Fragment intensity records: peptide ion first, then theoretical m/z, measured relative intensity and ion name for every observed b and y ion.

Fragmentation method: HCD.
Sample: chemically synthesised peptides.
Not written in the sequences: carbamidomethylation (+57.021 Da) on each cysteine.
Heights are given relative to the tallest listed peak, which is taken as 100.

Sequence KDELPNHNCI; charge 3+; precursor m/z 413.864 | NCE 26
132.102/35 [y1]
244.129/19 [b2]
292.133/5 [y2]
373.172/44 [b3]
377.669/8 [y6++]
417.709/25 [b7++]
474.730/98 [b8++]
486.256/38 [b4]
554.746/100 [b9++]
583.309/2 [b5]
697.352/10 [b6]
754.330/4 [y6]
834.410/7 [b7]
948.453/4 [b8]

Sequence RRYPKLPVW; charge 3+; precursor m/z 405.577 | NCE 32
157.108/3 [b2++]
205.097/60 [y1]
238.640/2 [b3++]
287.166/1 [b4++]
304.166/2 [y2]
313.210/3 [b2]
351.214/31 [b5++]
370.229/4 [y6++]
407.756/46 [b6++]
456.282/60 [b7++]
476.273/2 [b3]
505.817/100 [b8++]
514.302/13 [y4]
573.326/5 [b4]
701.421/3 [b5]
814.505/5 [b6]
911.557/2 [b7]

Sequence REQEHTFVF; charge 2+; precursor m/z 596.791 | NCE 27
166.086/7 [y1]
265.155/12 [y2]
340.659/9 [b5++]
391.183/56 [b6++]
412.223/1 [y3]
464.717/88 [b7++]
514.251/100 [b8++]
543.252/6 [b4]
680.311/17 [b5]
781.359/13 [b6]
928.427/13 [b7]
1027.496/3 [b8]

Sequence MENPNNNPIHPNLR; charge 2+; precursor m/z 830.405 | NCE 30
175.119/12 [y1]
261.090/13 [b2]
288.203/4 [y2]
375.133/12 [b3]
402.246/3 [y3]
423.751/2 [y7++]
472.186/2 [b4]
499.299/100 [y4]
636.358/35 [y5]
643.342/37 [y11++]
700.363/9 [y12++]
749.442/3 [y6]
814.315/6 [b7]
846.494/52 [y7]
960.537/13 [y8]
1074.580/7 [y9]
1161.511/9 [b10]
1188.623/5 [y10]
1285.676/10 [y11]

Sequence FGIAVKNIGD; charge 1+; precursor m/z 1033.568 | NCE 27
318.181/17 [b3]
389.218/47 [b4]
418.193/4 [y4]
488.287/43 [b5]
546.288/70 [y5]
616.382/19 [b6]
645.357/21 [y6]
716.394/15 [y7]
730.425/60 [b7]
829.478/4 [y8]
843.509/100 [b8]
886.499/2 [y9]
900.530/17 [b9]

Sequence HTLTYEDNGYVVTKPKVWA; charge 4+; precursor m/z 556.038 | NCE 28
239.114/44 [b2]
276.134/44 [y2]
352.198/28 [b3]
364.726/4 [y6++]
373.179/4 [b6++]
375.203/4 [y3]
415.250/5 [y7++]
453.246/100 [b4]
464.784/10 [y8++]
514.319/27 [y9++]
595.850/10 [y10++]
600.350/51 [y5]
616.309/68 [b5]
616.316/68 [b16+++]
624.361/48 [y11++]
681.382/28 [y12++]
728.445/14 [y6]
738.896/42 [y13++]
745.352/21 [b6]
803.417/11 [y14++]
829.493/34 [y7]
860.378/13 [b7]
928.561/35 [y8]
1027.630/19 [y9]
1190.693/4 [y10]